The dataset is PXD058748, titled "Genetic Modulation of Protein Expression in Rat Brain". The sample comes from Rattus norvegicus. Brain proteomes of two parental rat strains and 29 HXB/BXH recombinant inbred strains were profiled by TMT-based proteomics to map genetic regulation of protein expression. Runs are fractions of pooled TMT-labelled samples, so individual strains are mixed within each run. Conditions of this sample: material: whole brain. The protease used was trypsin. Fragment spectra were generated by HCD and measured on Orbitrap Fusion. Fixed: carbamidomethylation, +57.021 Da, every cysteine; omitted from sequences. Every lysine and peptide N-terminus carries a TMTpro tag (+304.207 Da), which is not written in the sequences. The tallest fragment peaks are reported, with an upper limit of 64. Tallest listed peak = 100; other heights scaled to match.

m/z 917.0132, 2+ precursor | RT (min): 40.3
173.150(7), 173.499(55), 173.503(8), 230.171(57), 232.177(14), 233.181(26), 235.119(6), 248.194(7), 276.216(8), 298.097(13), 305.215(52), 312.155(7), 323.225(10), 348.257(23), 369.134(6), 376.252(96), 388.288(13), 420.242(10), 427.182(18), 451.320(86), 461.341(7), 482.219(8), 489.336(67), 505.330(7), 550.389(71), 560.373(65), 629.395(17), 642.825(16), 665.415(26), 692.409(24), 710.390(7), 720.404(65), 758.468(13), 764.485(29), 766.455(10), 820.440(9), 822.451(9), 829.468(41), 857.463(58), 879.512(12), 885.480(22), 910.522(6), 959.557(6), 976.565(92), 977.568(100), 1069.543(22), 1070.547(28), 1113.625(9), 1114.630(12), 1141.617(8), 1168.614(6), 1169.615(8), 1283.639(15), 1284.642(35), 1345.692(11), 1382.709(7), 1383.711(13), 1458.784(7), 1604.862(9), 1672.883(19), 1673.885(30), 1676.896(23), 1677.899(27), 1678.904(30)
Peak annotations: internal HP (235.119), internal CH (298.097), whole tag (305.215), internal PDV (312.155), a1 (348.257), internal ACH (369.134), b1 (376.252), internal PDVD (427.182), y1 (451.320), a2 (461.341), internal LACH (482.219), b2 (489.336), y2 (550.389), b3 (560.373), y3 (665.415), a4 (692.409), b4 (720.404), y4 (764.485), a5 (829.468), b5 (857.463), y5 (879.512), y6 (976.565), y6 M+1 (977.568), b7 (1069.543), b7 M+1 (1070.547), y7 (1113.625), y7 M+1 (1114.630), b8 (1168.614), b8 M+1 (1169.615), b9 (1283.639), b10 (1382.709)
Ranking:
#1 ALACHPDVDVK - confident
Modified residues: only the fixed ones | Error: +0.4 ppm | Explained intensity: 66% | Observed mass: 1832.012 Da | Residues whose order the peaks leave open: none